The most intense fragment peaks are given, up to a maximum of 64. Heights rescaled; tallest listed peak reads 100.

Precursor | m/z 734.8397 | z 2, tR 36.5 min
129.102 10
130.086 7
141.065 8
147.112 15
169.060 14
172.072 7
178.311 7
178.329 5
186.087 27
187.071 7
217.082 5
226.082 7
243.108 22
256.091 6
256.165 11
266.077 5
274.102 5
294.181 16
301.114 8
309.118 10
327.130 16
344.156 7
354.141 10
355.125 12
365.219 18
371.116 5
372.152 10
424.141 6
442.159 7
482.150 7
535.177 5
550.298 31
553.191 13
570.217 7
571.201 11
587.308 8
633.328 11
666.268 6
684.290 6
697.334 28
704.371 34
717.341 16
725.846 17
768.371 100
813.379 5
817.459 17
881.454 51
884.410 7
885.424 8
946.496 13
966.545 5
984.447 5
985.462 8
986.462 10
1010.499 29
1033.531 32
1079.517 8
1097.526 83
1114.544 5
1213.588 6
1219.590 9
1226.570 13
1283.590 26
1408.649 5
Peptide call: ANGESEIAM(ox)GQAFK
Estimated probability: 0.99
Intensity explained: 76%
Backbone bonds with an ion: 11 of 13
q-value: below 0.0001
Neutral mass: 1467.665 Da
Termini: one end was not made by the enzyme
Peak identities: y(1)-H2O (129.10), y(1)-NH3 (130.09), y(1) (147.11), b(2)-NH3 (169.06), int(NG) (172.07), b(2) (186.09), int(GE) (187.07), int(ES) (217.08), b(3)-NH3 (226.08), b(3) (243.11), int(GES-H2O) (256.09), int(GES) (274.10), y(2) (294.18), int(NGE) (301.11), a(4) (344.16), b(4)-H2O (354.14), b(4)-NH3 (355.13), y(3) (365.22), b(4) (372.15), b(5)-NH3 (442.16), y(5) (550.30), b(6)-H2O (570.22), b(6)-NH3 (571.20), b(7)-NH3 (684.29), y(6) (697.33), y(7)-CH4SO (704.37), y(7) (768.37), y(8)-CH4SO (817.46), y(8) (881.45), y(9)-CH4SO (946.50), y(9) (1010.50), y(10)-CH4SO (1033.53), y(10)-H2O (1079.52), y(10) (1097.53), y(12)-CH4SO (1219.59), y(11) (1226.57), y(12) (1283.59)

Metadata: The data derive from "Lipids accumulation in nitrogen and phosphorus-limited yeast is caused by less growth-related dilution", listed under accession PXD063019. Species listed for the study: Yarrowia lipolytica and Rhodotorula toruloides. Recorded for this sample: strain: IFO0880; material: cells; method: label-free data-dependent acquisition, Orbitrap Fusion Lumos. The peptides come from proteins digested with trypsin. Tandem mass spectra were obtained by HCD.